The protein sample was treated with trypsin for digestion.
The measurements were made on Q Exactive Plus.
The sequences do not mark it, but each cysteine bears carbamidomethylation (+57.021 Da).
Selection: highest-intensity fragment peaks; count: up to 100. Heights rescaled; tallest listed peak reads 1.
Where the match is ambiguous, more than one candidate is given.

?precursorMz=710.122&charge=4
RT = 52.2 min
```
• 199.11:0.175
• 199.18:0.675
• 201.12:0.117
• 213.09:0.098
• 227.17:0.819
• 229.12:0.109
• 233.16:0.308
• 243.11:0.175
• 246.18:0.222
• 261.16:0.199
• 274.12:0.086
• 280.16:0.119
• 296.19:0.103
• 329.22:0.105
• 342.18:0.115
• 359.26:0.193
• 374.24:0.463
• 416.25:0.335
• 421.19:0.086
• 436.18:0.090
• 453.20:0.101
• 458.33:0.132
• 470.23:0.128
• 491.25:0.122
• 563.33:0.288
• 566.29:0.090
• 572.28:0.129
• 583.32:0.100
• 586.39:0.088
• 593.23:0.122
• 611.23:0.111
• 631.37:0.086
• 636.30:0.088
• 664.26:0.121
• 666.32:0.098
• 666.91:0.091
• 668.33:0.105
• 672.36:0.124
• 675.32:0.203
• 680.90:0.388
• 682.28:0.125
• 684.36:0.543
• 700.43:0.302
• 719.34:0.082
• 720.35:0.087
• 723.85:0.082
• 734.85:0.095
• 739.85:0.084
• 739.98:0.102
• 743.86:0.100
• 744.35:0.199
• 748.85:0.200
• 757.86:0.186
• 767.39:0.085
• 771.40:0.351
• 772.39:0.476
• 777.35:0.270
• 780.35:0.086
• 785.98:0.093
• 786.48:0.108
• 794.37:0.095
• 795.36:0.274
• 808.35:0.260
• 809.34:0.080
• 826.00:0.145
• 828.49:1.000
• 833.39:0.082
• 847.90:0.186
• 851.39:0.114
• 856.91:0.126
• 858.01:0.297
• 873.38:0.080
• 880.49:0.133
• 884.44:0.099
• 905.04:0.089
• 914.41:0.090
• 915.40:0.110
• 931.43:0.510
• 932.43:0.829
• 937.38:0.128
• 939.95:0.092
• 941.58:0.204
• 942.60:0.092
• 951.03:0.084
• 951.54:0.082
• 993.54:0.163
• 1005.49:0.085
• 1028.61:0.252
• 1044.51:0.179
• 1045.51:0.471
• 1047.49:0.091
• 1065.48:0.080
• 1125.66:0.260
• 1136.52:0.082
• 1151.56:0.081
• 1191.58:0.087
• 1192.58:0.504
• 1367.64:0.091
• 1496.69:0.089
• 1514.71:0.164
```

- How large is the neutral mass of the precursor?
  2836.459 Da; that is (m/z − 1.00728) times 4.

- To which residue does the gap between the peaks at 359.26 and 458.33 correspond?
  Gap: 99.07 | Match: valine (V) | Residue mass: 99.07

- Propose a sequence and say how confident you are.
  1. ETGDAHALKVETDFPTPSLGANQVIVK (confident)

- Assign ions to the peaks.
  y8 828.49
y6 700.43
y11^2 563.33
b8 795.36
b8-H2O 777.35
y11 1125.66
y10 1028.61
y2 246.18
y9 941.58
b13-H2O^2 675.32
b14-H2O^2 748.85
y3 359.26
b14^2 757.86
b16-H2O^2 847.90
int GAN 243.11
b14 1514.71
y4 458.33
b16^2 856.91
b7 682.28
b6-H2O 593.23
b7-H2O 664.26
int NQV 342.18
b6 611.23
b2-H2O 213.09
b18-H2O^2 939.95
b13 1367.64
b14-H2O 1496.69
y5 586.39
b19^2 1005.49
b11 1151.56

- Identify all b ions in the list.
  b6, b7, b8, b11, b13, b14, b16 and b19.

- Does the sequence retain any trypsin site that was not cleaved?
  1: after K9.